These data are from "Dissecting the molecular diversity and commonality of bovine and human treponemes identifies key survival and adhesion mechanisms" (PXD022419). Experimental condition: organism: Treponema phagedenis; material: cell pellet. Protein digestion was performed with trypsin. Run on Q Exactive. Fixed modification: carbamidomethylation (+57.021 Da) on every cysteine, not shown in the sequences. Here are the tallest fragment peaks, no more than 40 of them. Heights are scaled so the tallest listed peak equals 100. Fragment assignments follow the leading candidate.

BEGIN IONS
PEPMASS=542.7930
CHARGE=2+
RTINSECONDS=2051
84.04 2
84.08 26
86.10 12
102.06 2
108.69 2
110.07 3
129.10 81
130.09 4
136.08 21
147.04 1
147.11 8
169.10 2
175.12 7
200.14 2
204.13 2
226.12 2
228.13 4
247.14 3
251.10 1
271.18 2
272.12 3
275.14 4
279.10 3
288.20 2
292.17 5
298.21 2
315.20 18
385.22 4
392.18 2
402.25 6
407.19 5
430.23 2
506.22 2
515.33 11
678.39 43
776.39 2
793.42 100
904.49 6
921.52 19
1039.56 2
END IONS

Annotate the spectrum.
793.42 y6; 678.39 y5; 84.08 imm. K-NH3; 136.08 imm. Y; 921.52 y7; 86.10 imm. L/I; 515.33 y4; 175.12 y1; 904.49 y7-NH3; 402.25 y3; 292.17 b2; 407.19 b3; 385.22 y3-NH3; 275.14 b2-NH3; 228.13 int. IN; 279.10 int. DY; 776.39 y6-NH3; 506.22 int. DYIN; 288.20 y2; 200.14 int. IN-CO; 271.18 y2-NH3; 392.18 int. DYI; 251.10 int. DY-CO

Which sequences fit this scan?
YKDYINIR (99%)

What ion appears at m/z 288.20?
What appears at m/z 288.20 is y2, namely the last 2 residues (IR), charge 1+.